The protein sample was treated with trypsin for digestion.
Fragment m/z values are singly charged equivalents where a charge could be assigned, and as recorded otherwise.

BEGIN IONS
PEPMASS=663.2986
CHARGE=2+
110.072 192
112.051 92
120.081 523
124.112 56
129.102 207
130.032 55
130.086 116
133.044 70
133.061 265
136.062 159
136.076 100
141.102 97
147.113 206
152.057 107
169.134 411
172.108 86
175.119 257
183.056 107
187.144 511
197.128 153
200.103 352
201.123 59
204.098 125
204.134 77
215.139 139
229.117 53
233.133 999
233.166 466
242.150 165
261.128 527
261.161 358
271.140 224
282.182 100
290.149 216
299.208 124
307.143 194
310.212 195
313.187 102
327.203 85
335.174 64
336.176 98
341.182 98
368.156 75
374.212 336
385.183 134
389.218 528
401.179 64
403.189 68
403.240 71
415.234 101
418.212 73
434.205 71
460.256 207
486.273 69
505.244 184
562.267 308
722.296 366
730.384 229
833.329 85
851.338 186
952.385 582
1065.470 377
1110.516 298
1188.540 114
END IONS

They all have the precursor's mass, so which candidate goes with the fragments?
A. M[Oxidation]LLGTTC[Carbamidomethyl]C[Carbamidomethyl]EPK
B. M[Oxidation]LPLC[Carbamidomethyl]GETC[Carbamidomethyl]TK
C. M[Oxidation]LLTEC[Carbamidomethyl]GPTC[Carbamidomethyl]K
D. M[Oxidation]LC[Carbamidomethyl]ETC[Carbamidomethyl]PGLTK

Candidate C. Matches among the b and y ions: 5 for A, 3 for B, 10 for C and 3 for D.

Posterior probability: 0.99
Fragment matches: y1 at 147.113; y2 at 307.143; y4 at 505.244; y5 at 562.267; y6 at 722.296; y7 at 851.338; y8 at 952.385; y9 at 1065.470; b2 at 261.128; b3 at 374.212; y1-H2O at 129.102; y1-NH3 at 130.086; y7-H2O at 833.329; b2-CH4SO at 197.128; b3-CH4SO at 310.212; a2 at 233.133; C(cam) immonium at 133.044